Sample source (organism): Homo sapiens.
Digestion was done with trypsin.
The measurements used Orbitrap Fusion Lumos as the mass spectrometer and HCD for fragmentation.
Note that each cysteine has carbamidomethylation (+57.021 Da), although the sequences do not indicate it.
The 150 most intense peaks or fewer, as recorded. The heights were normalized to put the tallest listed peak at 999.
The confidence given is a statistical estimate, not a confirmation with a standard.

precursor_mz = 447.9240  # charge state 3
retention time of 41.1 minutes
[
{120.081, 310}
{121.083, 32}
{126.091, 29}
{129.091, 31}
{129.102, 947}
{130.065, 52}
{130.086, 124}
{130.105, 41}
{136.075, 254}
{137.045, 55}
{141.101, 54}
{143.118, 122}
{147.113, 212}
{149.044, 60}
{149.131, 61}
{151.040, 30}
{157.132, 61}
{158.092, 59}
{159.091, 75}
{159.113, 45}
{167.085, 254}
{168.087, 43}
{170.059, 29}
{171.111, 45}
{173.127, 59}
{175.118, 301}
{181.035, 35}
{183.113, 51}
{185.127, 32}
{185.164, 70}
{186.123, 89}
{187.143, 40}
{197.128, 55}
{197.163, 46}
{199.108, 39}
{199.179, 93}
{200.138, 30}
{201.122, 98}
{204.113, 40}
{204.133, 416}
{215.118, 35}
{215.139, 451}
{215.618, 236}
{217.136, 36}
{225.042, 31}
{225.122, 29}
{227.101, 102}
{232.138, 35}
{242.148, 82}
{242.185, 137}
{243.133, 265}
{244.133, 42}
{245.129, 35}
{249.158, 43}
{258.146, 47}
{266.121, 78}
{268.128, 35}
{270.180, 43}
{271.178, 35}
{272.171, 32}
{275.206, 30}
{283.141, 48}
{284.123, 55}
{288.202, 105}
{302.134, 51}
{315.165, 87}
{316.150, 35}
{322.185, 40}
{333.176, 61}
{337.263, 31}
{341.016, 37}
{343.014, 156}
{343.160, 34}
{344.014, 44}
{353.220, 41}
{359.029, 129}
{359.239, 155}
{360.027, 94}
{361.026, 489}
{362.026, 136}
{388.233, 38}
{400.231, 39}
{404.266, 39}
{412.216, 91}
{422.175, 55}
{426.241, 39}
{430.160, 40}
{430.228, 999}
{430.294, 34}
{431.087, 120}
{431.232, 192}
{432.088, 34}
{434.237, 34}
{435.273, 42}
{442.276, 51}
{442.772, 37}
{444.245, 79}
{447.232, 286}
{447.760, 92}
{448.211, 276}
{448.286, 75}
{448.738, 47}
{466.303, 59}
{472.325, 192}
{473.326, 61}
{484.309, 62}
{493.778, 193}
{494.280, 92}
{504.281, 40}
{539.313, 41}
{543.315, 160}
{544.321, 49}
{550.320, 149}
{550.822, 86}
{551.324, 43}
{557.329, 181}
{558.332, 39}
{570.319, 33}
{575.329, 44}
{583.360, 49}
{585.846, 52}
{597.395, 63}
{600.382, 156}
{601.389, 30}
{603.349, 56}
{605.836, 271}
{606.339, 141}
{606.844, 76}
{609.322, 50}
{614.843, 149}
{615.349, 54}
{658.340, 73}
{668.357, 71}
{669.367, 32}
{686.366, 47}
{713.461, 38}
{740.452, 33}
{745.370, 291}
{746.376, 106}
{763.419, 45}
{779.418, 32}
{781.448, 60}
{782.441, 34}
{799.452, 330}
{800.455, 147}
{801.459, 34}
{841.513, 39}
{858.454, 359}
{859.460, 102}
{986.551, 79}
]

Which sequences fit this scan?
1) IEIKLSDIPEGK (0.99)

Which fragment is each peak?
mz,ion
147.113,y1
204.133,y2
333.176,y3
430.228,y4
215.618,y4++
543.315,y5
658.340,y6
745.370,y7
858.454,y8
986.551,y9
493.778,y9++
550.320,y10++
614.843,y11++
243.133,b2
484.309,b4
597.395,b5
799.452,b7
400.231,b7++
129.102,y1-H2O
130.086,y1-NH3
186.123,y2-H2O
315.165,y3-H2O
316.150,y3-NH3
412.216,y4-H2O
605.836,y11-H2O++
225.122,b2-H2O
466.303,b4-H2O
781.448,b7-H2O
215.139,a2
173.127,internal LS-CO
183.113,internal LS-H2O
199.108,internal PE-CO
201.122,internal LS
227.101,internal PE
242.185,internal IK
284.123,internal PEG
444.245,internal KLSD
130.105,y1-H2O M+1
431.232,y4 M+1
494.280,y9++ M+1
544.321,y5 M+1
550.822,y10++ M+1
551.324,y10++ M+2
606.339,y11-H2O++ M+1
606.844,y11-H2O++ M+2
615.349,y11++ M+1
746.376,y7 M+1
800.455,b7 M+1
801.459,b7 M+2
859.460,y8 M+1

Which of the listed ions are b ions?
b2, b4, b5 and b7.